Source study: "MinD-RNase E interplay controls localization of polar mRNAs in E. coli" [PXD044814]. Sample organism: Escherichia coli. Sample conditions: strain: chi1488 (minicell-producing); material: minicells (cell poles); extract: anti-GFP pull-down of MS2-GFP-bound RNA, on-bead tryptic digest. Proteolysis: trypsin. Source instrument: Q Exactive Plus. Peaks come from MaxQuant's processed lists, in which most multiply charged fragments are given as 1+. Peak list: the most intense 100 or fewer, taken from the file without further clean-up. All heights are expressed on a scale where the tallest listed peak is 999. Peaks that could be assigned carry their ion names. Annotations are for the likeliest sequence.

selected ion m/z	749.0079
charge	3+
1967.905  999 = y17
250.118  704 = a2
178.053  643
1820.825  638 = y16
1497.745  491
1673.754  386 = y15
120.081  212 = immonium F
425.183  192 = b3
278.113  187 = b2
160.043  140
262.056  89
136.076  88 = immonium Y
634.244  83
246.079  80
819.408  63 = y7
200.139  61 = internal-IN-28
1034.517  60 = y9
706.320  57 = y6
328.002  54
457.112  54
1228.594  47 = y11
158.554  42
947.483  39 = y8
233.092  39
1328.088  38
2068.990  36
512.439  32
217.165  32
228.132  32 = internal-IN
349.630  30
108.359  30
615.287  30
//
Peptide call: NYFFDTTQGHSQINGC[Carbamidomethyl]TVR, 0.90
PTMs: carbamidomethylation on C16
Elemental formula: C96H141N29O32S
Theoretical neutral mass: 2244.0018 Da
Order not shown by the fragments: N1-Y2, D5-Q8, G9-H10, N14-R19